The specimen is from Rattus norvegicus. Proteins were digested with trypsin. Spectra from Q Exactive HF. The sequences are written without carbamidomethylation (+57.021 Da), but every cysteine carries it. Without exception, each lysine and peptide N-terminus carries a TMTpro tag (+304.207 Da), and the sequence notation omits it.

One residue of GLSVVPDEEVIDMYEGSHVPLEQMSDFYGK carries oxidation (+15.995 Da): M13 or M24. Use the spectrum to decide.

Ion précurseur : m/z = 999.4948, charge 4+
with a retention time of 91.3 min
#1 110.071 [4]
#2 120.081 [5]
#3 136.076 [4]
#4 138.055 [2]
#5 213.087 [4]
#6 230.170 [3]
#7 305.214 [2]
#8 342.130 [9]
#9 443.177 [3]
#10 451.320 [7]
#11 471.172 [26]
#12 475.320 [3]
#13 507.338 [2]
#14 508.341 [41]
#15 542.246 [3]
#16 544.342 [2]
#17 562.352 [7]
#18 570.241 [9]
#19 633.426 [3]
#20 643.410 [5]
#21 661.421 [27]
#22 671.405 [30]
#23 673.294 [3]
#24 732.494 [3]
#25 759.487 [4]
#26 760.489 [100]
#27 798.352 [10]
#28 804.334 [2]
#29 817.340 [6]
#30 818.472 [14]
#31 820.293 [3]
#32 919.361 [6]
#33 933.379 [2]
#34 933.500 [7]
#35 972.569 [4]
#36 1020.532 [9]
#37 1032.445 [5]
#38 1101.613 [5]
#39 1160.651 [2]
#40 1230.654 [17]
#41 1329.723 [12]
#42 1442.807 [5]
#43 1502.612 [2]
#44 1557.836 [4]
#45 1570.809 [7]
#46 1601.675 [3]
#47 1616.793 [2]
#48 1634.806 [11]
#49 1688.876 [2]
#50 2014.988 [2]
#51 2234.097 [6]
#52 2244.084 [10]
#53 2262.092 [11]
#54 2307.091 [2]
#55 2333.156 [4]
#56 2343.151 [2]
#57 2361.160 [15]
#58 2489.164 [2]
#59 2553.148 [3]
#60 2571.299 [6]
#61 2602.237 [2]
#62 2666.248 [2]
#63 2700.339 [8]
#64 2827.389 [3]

The site is M24: GLSVVPDEEVIDMYEGSHVPLEQM[+15.9949]SDFYGK. Fits M24, not M13: y11 at 1634.806, b18 at 2262.092 and b19 at 2361.160.

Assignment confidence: 0.99
Annotation: y1 = 451.320 | y2 = 508.341 | y3 = 671.405 | y4 = 818.472 | y5 = 933.500 | y6 = 1020.532 | y11 = 1634.806 | y15 = 2014.988 | y17 = 2307.091 | y19 = 2553.148 | y20 = 2666.248 | b2 = 475.320 | b3 = 562.352 | b4 = 661.421 | b5 = 760.489 | b7 = 972.569 | b8 = 1101.613 | b9 = 1230.654 | b10 = 1329.723 | b11 = 1442.807 | b12 = 1557.836 | b13 = 1688.876 | b18 = 2262.092 | b19 = 2361.160 | b21 = 2571.299 | b22 = 2700.339 | y11-CH4SO = 1570.809 | y11-H2O = 1616.793 | y19-CH4SO = 2489.164 | y20-CH4SO = 2602.237 | b3-H2O = 544.342 | b4-H2O = 643.410 | b18-H2O = 2244.084 | b19-H2O = 2343.151 | a4 = 633.426 | a5 = 732.494 | a18 = 2234.097 | a19 = 2333.156 | int. PD = 213.087 | int. PDE = 342.130 | int. PDEE = 471.172 | int. PDEEV = 570.241 | imm H = 110.071 | imm F = 120.081 | imm Y = 136.076 | whole tag = 305.214